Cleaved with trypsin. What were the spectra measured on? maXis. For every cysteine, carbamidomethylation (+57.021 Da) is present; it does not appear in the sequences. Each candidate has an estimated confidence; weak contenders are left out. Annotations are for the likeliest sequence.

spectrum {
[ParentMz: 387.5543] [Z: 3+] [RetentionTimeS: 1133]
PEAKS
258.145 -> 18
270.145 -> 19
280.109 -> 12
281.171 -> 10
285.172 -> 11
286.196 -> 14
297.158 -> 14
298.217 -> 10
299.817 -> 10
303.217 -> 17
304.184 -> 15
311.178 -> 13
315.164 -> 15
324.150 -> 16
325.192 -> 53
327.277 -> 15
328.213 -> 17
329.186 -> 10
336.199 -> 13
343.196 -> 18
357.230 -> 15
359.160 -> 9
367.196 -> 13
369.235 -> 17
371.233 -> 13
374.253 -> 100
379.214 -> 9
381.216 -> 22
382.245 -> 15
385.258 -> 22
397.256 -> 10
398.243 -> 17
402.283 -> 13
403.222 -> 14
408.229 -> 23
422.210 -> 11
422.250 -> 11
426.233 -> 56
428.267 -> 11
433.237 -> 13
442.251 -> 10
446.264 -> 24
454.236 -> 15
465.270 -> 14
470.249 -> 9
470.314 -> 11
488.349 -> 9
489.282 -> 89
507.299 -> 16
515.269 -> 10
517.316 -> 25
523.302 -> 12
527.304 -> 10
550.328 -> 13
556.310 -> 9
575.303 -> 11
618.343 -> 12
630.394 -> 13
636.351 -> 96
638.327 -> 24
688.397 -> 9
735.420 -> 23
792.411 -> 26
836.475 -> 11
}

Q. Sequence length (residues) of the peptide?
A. Its length is 10 residues.

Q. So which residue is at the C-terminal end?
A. Residue: arginine (R).

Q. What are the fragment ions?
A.
303.217 y2
325.192 b3
329.186 INT internal
357.230 y3-NH3
374.253 y3
398.243 a4
408.229 b4-H2O
426.233 b4
489.282 y4
507.299 b5-H2O
523.302 y9-H2O 2+
618.343 y5-H2O
636.351 y5
735.420 y6
836.475 y7

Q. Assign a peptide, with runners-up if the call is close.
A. PINTVFDAKR (0.99)

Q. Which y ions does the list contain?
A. y2, y3, y4, y5, y6 and y7.

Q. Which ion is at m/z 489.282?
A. mz=489.282; ion=y4; description=the last 4 residues (DAKR), charge 1+

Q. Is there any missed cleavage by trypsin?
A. missed=1; after K9.

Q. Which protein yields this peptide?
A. Heat shock cognate 70 kDa protein (LOC123449011, A0A8I6XR85), residues 66 to 75; the same sequence is also encoded elsewhere (other genes: 3).